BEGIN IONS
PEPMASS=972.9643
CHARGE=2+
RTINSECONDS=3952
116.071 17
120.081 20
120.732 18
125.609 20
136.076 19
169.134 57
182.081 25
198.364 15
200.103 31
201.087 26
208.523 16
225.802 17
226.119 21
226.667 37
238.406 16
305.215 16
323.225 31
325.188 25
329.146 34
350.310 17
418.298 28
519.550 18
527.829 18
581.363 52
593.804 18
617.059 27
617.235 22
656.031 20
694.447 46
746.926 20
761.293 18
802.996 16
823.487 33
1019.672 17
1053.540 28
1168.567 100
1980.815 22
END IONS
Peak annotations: 182.08 y1, 418.30 b1, 581.36 b2, 694.45 b3, 823.49 b4, 1053.54 b6, 1168.57 b7, 325.19 PVQ internal, 329.15 QAE internal, 136.08 imm Y, 305.22 tag ion
Match: (+304.21)-LYLEDDDPVQAEAY
Est. probability: 99%
Alternatives: none
Elemental formula: C81[13C]7H130N16[15N]2O31
Theoretical neutral mass: 1943.9325 Da
Error: -9.5 ppm
Matched intensity: 41%
Observed mass: 1943.914 Da
Order taken from the database: P8-A13

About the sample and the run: The sample comes from Homo sapiens. Recorded for this sample: strain: LNCaP; material: nuclear lysate. Digestion of the proteins employed trypsin. The mass spectrometer used was Orbitrap Exploris 480, with HCD as the fragmentation method.